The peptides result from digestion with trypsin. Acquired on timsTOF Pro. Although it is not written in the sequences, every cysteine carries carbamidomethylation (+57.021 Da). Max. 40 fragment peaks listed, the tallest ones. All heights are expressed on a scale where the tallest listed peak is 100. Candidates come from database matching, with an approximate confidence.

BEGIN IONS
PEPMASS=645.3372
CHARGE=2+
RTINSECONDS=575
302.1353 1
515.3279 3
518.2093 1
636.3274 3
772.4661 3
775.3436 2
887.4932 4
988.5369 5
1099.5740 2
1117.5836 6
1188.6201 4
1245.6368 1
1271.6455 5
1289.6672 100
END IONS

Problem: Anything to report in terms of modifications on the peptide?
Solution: No.

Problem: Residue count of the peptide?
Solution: A total of 11 residues.

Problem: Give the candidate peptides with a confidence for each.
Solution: TAETDKELLNR (confidence 99%)

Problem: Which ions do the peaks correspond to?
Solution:
302.1353  b(3)
515.3279  y(4)
518.2093  b(5)
636.3274  prec-18(2+)
772.4661  y(6)
775.3436  b(7)
887.4932  y(7)
988.5369  y(8)
1099.5740  y(9)-18
1117.5836  y(9)
1188.6201  y(10)
1289.6672  prec

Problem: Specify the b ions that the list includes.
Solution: b3, b5 and b7.